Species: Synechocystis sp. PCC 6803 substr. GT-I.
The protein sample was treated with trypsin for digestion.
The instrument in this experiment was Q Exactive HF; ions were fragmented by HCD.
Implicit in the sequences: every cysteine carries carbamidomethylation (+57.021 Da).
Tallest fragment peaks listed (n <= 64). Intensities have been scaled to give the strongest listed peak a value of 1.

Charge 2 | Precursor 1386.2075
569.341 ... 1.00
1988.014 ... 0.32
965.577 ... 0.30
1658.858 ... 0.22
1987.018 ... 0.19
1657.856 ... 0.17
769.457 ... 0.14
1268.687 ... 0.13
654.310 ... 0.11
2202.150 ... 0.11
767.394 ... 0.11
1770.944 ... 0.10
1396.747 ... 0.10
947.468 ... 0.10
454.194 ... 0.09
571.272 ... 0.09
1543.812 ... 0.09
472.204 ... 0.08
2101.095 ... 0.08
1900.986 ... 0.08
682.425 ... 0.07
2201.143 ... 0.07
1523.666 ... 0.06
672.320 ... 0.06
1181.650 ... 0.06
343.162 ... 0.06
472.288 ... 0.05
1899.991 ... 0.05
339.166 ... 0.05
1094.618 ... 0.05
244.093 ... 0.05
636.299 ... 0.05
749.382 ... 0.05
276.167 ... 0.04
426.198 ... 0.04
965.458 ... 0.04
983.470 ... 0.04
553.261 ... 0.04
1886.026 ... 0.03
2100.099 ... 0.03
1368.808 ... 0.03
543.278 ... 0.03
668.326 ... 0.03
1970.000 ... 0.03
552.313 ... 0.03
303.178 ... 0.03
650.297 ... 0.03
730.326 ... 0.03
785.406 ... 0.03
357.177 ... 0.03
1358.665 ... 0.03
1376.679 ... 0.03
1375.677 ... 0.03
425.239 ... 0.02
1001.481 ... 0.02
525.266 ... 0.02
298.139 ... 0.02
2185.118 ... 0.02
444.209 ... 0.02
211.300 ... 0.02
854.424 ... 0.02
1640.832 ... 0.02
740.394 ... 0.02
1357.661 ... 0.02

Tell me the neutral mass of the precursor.
Taking the proton mass 1.00728 off the m/z and then multiplying by 2 gives 2770.400 Da.

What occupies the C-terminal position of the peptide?
Residue: arginine (R).

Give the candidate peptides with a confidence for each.
EVQDVTISEINFQSSEPVSLPPVTR (high)

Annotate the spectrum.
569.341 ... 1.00 [y5]
1988.014 ... 0.32 [y18 iso1]
965.577 ... 0.30 [y9]
1658.858 ... 0.22 [y15 iso1]
1987.018 ... 0.19 [y18]
1657.856 ... 0.17 [y15]
769.457 ... 0.14 [y7]
1268.687 ... 0.13 [y12]
654.310 ... 0.11 [b6-H2O]
2202.150 ... 0.11 [y20 iso1]
767.394 ... 0.11 [b7-H2O]
1770.944 ... 0.10 [y16]
1396.747 ... 0.10 [y13]
947.468 ... 0.10 [?]
454.194 ... 0.09 [b4-H2O]
571.272 ... 0.09 [b5]
1543.812 ... 0.09 [y14]
472.204 ... 0.08 [b4]
2101.095 ... 0.08 [?]
1900.986 ... 0.08 [y17 iso1]
682.425 ... 0.07 [y6]
2201.143 ... 0.07 [y20]
1523.666 ... 0.06 [?]
672.320 ... 0.06 [b6]
1181.650 ... 0.06 [y11]
343.162 ... 0.06 [internal VQD]
472.288 ... 0.05 [y4]
1899.991 ... 0.05 [y17]
339.166 ... 0.05 [b3-H2O]
1094.618 ... 0.05 [y10]
244.093 ... 0.05 [internal QD]
636.299 ... 0.05 [?]
749.382 ... 0.05 [?]
276.167 ... 0.04 [y2]
426.198 ... 0.04 [?]
965.458 ... 0.04 [?]
983.470 ... 0.04 [b9-H2O]
553.261 ... 0.04 [b5-H2O]
1886.026 ... 0.03 [?]
2100.099 ... 0.03 [y19]
1368.808 ... 0.03 [?]
543.278 ... 0.03 [a5]
668.326 ... 0.03 [?]
1970.000 ... 0.03 [y18-NH3]
552.313 ... 0.03 [y5-NH3]
303.178 ... 0.03 [?]
650.297 ... 0.03 [?]
730.326 ... 0.03 [?]
785.406 ... 0.03 [b7]
357.177 ... 0.03 [b3]
1358.665 ... 0.03 [b12-H2O iso1]
1376.679 ... 0.03 [b12 iso1]
1375.677 ... 0.03 [b12]
425.239 ... 0.02 [?]
1001.481 ... 0.02 [b9]
525.266 ... 0.02 [?]
298.139 ... 0.02 [?]
2185.118 ... 0.02 [?]
444.209 ... 0.02 [a4]
211.300 ... 0.02 [?]
854.424 ... 0.02 [b8-H2O]
1640.832 ... 0.02 [y15-NH3]
740.394 ... 0.02 [?]
1357.661 ... 0.02 [b12-H2O]

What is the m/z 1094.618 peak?
m/z 1094.618 represents y10, namely the last 10 residues (EPVSLPPVTR), charge 1+.

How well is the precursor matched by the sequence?
The error is -0.7 ppm relative to the theoretical m/z of 1386.2085.